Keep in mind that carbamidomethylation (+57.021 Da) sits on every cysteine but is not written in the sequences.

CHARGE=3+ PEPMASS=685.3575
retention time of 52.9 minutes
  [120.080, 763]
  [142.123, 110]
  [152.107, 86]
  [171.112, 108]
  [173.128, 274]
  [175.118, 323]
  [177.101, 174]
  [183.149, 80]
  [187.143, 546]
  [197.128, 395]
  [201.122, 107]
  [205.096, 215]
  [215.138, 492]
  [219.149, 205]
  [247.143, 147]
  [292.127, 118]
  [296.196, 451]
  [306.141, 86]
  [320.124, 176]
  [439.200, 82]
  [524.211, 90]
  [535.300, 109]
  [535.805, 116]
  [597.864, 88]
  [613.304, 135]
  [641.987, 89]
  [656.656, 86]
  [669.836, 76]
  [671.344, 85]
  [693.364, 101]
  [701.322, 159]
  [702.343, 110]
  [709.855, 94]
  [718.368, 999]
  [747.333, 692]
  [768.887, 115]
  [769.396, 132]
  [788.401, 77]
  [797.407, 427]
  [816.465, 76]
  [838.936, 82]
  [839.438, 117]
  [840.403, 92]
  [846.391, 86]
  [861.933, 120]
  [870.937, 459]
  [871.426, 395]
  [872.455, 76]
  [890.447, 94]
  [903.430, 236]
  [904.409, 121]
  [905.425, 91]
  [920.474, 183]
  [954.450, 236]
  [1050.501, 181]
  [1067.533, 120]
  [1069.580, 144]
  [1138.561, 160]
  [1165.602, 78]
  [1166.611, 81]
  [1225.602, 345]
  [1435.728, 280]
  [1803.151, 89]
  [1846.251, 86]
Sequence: LTVFGTPLSALNM(ox)NEFKR, fairly confident, 90%
Modifications: oxidation on M13
Mass error: -7.8 ppm
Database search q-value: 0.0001
Taxon: Caenorhabditis elegans
Neutral mass: 2053.051 Da
Fragment ions:
| m/z | ion |
|---|---|
| 120.080 | immonium F |
| 173.128 | internal TV-28 |
| 175.118 | y1 |
| 177.101 | internal FG-28 |
| 187.143 | a2 |
| 197.128 | b2-18 |
| 201.122 | internal TV |
| 205.096 | internal FG |
| 215.138 | b2 |
| 219.149 | internal VF-28 |
| 247.143 | internal VF |
| 296.196 | b3-18 |
| 306.141 | internal FGT |
| 613.304 | y10^2+ |
| 669.836 | y11^2+ |
| 693.364 | y5 |
| 709.855 | y12-17^2+ |
| 718.368 | y12^2+ |
| 768.887 | y13^2+ |
| 788.401 | y14-18^2+ |
| 797.407 | y14^2+ |
| 838.936 | y15-64^2+ |
| 839.438 | y15-64^2+ isotope |
| 840.403 | y6 |
| 861.933 | y15-18^2+ |
| 870.937 | y15^2+ |
| 890.447 | y7-64 |
| 920.474 | y16^2+ |
| 954.450 | y7 |
| 1050.501 | y8-17 |
| 1067.533 | y8 |
| 1138.561 | y9 |
| 1225.602 | y10 |
| 1435.728 | y12 |

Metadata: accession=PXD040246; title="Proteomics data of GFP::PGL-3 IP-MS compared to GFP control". Species sampled: Caenorhabditis elegans. Digestion: trypsin. Spectra from Orbitrap Exploris 480, fragmentation method HCD.